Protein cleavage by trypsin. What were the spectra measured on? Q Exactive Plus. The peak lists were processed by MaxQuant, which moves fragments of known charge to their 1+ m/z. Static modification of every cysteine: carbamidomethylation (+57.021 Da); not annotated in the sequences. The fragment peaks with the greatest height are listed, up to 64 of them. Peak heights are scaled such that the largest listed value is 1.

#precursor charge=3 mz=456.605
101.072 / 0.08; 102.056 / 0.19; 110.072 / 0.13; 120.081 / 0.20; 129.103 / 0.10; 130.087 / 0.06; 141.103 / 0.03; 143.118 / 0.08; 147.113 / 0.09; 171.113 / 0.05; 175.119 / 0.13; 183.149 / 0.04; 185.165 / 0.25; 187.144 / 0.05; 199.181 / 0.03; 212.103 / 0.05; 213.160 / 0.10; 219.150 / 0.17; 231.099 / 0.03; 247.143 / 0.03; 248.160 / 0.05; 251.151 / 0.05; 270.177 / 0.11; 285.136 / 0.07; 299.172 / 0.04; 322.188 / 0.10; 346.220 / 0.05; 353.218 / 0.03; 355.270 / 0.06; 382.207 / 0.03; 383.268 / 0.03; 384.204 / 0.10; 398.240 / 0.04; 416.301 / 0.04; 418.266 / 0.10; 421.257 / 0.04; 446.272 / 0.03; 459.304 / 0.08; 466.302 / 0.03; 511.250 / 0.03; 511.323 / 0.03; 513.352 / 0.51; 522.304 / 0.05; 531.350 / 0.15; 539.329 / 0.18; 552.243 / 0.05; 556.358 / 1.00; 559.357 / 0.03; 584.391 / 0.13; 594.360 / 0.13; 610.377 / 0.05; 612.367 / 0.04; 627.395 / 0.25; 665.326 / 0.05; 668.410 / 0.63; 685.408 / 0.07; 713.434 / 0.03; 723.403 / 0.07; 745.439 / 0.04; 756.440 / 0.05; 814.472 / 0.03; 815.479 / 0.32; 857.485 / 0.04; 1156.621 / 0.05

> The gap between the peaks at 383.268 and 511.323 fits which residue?
Observed difference: 128.055. Matching residue: glutamine (Q). Residue mass: 128.059.

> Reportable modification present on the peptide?
Affirmative: carbamylation on K11.

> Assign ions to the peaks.
101.072	Imm-Q
102.056	Imm-E
175.119	y1
185.165	a2
213.160	b2
299.172	internal-GLQ
346.220	y2
355.270	a4
383.268	b4
398.240	internal-VGLQ
459.304	y3
511.323	b5
539.329	y4-NH3
556.358	y4
594.360	b6-H2O
612.367	b6
627.395	y5
723.403	b7-H2O
756.440	y6
857.485	y7

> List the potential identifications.
IVGLQTEAPLK[Carbamyl]R
Certainty: 90%

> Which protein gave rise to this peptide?
Formate acetyltransferase (WP5S18C02_16880, A0A6S5JQE4), residues 97 to 108 (not unique: other genes encoding it, 2).

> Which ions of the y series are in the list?
y1, y2, y3, y4, y5, y6 and y7.

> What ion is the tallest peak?
Assignment for m/z 556.358: y4, i.e. the last 4 residues (PLKR), charge 1+.